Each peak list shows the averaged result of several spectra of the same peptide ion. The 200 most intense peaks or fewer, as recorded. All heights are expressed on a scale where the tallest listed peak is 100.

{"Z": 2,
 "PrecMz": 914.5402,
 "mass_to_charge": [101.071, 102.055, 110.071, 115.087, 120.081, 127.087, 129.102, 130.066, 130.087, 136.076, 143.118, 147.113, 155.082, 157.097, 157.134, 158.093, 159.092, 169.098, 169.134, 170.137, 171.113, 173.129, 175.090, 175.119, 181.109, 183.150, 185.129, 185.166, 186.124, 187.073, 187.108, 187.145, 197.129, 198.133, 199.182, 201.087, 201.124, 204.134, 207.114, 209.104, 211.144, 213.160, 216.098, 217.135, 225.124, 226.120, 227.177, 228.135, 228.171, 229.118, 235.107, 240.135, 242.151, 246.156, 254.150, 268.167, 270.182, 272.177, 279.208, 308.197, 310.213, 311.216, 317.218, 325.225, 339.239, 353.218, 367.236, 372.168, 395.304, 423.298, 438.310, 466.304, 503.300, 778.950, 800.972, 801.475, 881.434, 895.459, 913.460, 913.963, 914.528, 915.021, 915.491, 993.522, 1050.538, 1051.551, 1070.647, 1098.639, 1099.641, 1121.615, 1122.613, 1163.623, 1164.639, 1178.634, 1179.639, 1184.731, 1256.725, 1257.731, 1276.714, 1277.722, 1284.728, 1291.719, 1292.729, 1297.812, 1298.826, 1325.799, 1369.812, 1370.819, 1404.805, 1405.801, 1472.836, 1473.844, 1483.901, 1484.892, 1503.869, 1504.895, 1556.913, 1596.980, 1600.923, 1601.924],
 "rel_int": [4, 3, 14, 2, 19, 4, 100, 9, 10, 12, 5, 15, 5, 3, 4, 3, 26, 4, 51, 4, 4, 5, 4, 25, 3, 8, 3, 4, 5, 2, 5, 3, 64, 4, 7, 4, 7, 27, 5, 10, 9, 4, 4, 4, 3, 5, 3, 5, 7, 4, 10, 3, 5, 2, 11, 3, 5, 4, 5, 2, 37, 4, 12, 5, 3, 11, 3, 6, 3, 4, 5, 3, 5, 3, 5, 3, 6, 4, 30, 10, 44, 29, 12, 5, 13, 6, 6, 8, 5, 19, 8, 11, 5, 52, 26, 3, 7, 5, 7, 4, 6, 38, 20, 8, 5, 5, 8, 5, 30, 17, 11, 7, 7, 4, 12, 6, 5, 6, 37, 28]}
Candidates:
1. VKPVLLGPVTY(+44.99)LWLGK (prob. 99%)
Modified residues: nitration on Y11
Formula: C89H142N20O21
Theoretical neutral mass: 1827.0658 Da
Bonds covered: 10 of 15
Order not fixed by the main ion series: V1-K2, P8-L12
Annotation: y1-H2O at 129.102, y1-NH3 at 130.087, imm Y at 136.076, y1 at 147.113, imm W at 159.092, y2-H2O at 186.124, y2-NH3 at 187.108, y2 at 204.134, b2-NH3 at 211.144, b2 at 228.171, GPV internal at 254.150, LGP internal at 268.167, b3-NH3 at 308.197, PVL internal at 310.213, PVL internal M+1 at 311.216, y3 at 317.218, b3 at 325.225, LGPV internal at 367.236, PVLL internal at 423.298, KPVL internal at 438.310, y4 at 503.300, y14++ at 800.972, y14++ M+1 at 801.475, y9 at 1121.615, y9 M+1 at 1122.613, y10 at 1178.634, y10 M+1 at 1179.639, y11 at 1291.719, y11 M+1 at 1292.729, a12 at 1297.812, a12 M+1 at 1298.826, b12 at 1325.799, y12 at 1404.805, y12 M+1 at 1405.801, y13 at 1503.869, y13 M+1 at 1504.895, y14 at 1600.923, y14 M+1 at 1601.924

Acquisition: Species of origin: Escherichia coli. Fragmentation was done with HCD.